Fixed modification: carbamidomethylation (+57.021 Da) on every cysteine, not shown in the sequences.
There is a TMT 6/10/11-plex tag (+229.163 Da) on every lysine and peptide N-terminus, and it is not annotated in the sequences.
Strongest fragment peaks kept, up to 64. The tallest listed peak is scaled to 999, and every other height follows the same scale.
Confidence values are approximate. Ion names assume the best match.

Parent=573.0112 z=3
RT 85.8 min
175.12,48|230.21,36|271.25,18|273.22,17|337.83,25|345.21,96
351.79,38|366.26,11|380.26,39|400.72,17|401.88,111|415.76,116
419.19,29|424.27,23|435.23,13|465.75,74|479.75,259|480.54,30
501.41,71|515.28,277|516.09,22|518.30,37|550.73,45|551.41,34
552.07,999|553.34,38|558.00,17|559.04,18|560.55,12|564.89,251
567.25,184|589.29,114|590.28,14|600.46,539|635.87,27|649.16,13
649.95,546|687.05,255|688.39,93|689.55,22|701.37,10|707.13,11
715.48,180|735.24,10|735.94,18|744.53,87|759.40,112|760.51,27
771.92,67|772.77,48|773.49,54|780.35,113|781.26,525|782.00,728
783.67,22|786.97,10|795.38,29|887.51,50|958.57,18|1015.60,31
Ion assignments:
- y1 +R, 175.12
- y3 +ML, 419.19
- y4 +V, 518.30
- y5 +A, 589.29
- y6 +V, 688.39
- y8 +QA, 887.51
- y10 +GA, 1015.60
- y11^2 +K, 687.05
- b1 +D, 345.21
- b2^2 +K, 351.79
- b4^2 +GA, 415.76
- b6^2 +QA, 515.28
- b7^2 +V, 564.89
- b8^2 +A, 600.46
- b9^2 +V, 649.95
- b10^2 +M, 715.48
- b11^2 +L, 771.92
- y9^2 or b5^2, 479.75
- y7 or b3, 759.40
- parent-H2O^3, 567.25
- y5 13C, 590.28
- y6 13C, 689.55
Best match: DKGAQAVAVMLR (prob. 0.98)
Mods: only the fixed ones
Chemical formula: C69[13C]8H135N19[15N]2O20S
Calculated monoisotopic mass: 1716.0122 Da
Error: -0.3 ppm
Matched intensity: 50%
Species: Paratrimastix pyriformis
Observed mass: 1716.012 Da
Residues the ladder does not order: G3-A4, Q5-A6

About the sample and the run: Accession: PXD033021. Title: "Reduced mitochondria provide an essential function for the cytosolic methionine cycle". Species sampled: Paratrimastix pyriformis. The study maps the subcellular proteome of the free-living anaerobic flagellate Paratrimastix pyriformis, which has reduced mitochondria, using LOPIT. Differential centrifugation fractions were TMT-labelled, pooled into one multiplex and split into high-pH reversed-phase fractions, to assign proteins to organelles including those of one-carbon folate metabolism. Conditions of this sample: material: cells; tmt channels: differential centrifugation subcellular fractions (LOPIT). The proteins underwent trypsin digestion. Fragmentation was carried out by CID, with Orbitrap Fusion as the instrument. Fragments were measured at unit resolution, so match them within 0.5 m/z.